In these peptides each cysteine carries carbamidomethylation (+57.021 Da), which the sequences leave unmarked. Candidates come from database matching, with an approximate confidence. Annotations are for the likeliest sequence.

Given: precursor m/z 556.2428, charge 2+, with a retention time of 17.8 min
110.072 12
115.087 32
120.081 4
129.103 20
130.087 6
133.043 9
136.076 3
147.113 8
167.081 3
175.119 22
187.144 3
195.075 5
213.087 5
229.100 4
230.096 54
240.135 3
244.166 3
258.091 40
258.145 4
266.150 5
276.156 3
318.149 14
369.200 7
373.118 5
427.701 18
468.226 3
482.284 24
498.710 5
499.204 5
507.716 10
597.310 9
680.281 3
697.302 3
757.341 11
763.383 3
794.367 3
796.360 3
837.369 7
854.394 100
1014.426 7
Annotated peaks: {"y1 +R": 175.119, "y3 +GH": 369.200, "y4 +I": 482.284, "y5 +D": 597.310, "y6 +C": 757.341, "y7 +P": 854.394, "y7^2": 427.701, "y8 +C": 1014.426, "y8^2": 507.716, "b2 +PC": 258.091, "y7-NH3": 837.369, "y8-H2O^2": 498.710, "y8-NH3^2": 499.204, "a2": 230.096, "int. PCD": 373.118, "int. PCDIGH": 680.281, "immonium H": 110.072, "immonium C(cam)": 133.043}
Best hit: PCPCDIGHR
P(correct): 0.99
Other candidates: none
Formula: C44H70N16O14S2
Intensity explained: 71%
From protein: Carboxymethylenebutenolidase homolog (CMBL, Q96DG6)

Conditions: The sample originates from Homo sapiens. Recorded for this sample: material: liver tissue; method: LC-MS/MS, Q Exactive HF. How were the ions fragmented? By HCD.